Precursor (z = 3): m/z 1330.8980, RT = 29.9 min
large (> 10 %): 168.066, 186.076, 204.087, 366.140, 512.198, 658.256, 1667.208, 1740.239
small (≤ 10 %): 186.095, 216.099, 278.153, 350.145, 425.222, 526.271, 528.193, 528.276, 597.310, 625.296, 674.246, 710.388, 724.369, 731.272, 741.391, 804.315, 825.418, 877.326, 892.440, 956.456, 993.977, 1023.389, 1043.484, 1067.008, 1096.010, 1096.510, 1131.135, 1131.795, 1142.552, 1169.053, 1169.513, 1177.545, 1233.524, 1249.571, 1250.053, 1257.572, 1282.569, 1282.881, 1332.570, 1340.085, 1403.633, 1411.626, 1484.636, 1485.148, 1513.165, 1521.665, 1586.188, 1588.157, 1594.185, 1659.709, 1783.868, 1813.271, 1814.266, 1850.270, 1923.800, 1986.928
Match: ALSQQNVSMDLATFMK, glycosylated (about 2206 Da of glycan, composition uncertain), taking the precursor as the M+1 isotope peak [90%]
Fragment ions: 204.087 HexNAc, 366.140 HexHexNAc, 512.198 HexHexNAcFuc, 168.066 HexNAc-2H2O, 186.076 HexNAc-H2O, 1986.928 Y1, 993.977 Y1++, 1043.484 y9, 528.193 Hex2HexNAc, 1257.572 Y4++, 597.310 y5, 425.222 y3, 710.388 y6, 741.391 b7, 1067.008 Y1+Fuc++, 892.440 Y0++, 278.153 y2, 1783.868 Y0, 825.418 y7, 956.456 y8, 216.099 internal SQ, 526.271 y4, 1142.552 y10, 625.296 b6-NH3, 724.369 b7-NH3, 528.276 b5

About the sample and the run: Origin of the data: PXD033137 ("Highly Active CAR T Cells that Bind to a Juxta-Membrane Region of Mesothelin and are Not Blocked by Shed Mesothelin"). The sample material stems from Homo sapiens. Experimental condition: extract: anti-MSLN affinity-purified shed MSLN, trypsin digest; fraction: fraction 3. The protease used was trypsin. MS/MS acquired on Orbitrap Fusion.